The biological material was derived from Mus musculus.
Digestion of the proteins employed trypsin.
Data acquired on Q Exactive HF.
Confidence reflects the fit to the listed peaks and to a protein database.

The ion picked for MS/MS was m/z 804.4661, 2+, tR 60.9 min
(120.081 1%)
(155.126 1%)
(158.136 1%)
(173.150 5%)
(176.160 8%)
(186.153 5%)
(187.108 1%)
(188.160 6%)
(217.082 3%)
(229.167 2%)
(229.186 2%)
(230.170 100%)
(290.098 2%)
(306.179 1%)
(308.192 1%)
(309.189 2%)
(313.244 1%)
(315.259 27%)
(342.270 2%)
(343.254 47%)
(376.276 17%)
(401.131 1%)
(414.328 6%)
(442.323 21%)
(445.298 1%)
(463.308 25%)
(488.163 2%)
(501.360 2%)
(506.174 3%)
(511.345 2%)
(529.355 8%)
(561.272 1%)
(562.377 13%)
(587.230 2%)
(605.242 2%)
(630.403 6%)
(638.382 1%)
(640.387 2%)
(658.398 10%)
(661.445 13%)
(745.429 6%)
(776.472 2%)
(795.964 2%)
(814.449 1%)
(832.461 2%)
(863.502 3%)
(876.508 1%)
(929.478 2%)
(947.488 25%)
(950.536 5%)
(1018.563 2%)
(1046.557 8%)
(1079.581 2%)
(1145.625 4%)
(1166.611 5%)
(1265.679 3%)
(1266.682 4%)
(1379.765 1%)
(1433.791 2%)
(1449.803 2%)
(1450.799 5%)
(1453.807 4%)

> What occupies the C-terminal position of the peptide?
Residue: lysine (K).

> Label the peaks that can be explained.
376.276 y1
463.308 y2
562.377 y3
661.445 y4
776.472 y5
863.502 y6
950.536 y7
1079.581 y8
1166.611 y9
1265.679 y10
343.254 b1
442.323 b2
529.355 b3
658.398 b4
745.429 b5
832.461 b6
947.488 b7
1046.557 b8
1145.625 b9
445.298 y2-18
511.345 b3-18
640.387 b4-18
814.449 b6-18
929.478 b7-18
315.259 a1
414.328 a2
501.360 a3
630.403 a4
1018.563 a8
187.108 VS internal
217.082 SE internal
290.098 SSD internal
230.170 cleaved tag
1266.682 y10 13C

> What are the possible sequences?
* [+229.1629]-LVSESSDVVSK[+229.1629], probability 99%

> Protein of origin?
Keratin, type II cytoskeletal 8 (Krt8, P11679), residues 480 to 490.